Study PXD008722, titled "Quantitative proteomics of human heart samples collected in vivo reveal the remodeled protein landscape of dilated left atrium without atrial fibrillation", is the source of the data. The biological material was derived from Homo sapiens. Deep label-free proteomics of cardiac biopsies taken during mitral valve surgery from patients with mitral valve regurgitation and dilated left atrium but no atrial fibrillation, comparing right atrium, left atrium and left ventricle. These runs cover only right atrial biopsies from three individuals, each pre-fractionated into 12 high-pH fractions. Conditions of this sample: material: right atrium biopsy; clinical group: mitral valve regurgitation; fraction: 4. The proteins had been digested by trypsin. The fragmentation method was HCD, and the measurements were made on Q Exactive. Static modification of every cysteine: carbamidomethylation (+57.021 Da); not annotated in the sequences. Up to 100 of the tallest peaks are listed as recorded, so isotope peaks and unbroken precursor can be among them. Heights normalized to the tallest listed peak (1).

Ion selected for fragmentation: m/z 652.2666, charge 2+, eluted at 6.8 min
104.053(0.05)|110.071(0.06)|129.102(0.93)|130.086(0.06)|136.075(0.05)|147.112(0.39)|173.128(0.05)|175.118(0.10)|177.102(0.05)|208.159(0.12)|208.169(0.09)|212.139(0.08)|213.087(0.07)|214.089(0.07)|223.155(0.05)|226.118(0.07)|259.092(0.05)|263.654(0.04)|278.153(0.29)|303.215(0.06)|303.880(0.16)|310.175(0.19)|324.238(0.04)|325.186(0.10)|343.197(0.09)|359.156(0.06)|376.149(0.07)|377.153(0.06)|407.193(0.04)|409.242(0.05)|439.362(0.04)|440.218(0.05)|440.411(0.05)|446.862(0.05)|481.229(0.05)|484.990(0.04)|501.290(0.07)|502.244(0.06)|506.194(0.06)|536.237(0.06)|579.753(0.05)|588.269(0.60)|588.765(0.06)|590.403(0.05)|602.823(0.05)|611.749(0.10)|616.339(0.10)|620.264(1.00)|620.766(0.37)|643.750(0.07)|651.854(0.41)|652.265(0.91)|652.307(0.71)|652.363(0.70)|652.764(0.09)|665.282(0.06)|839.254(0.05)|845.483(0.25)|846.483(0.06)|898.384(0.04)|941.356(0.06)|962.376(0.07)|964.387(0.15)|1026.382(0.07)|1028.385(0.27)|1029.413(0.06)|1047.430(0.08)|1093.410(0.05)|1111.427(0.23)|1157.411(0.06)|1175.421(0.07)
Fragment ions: 104.053 Imm-M, 129.102 y1-H2O, 130.086 y1-NH3, 147.112 y1, 212.139 b2-CH4SO, 278.153 y2, 407.193 y3, 536.237 y4, 620.264 prec-CH4SO^2, 620.766 prec-CH4SO^2 isotope, 643.750 prec-NH3^2, 652.265 prec^2, 652.764 prec^2 isotope, 665.282 y5, 941.356 y7, 962.376 b8-CH4SO, 964.387 y8-CH4SO, 1028.385 y8, 1093.410 b9-CH4SO, 1111.427 y9-CH4SO, 1157.411 b9, 1175.421 y9
Plausible peptides:
1) KM[+15.9949]SEM[+15.9949]EEEMK - confident, 99%
Formula: C50H86N12O22S3
Calculated monoisotopic mass: 1302.5142 Da
Precursor error: +3.4 ppm
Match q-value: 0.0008
Source protein: Protein phosphatase 1 regulatory subunit 12B (PPP1R12B, O60237)
Order not fixed by the main ion series: E4-M5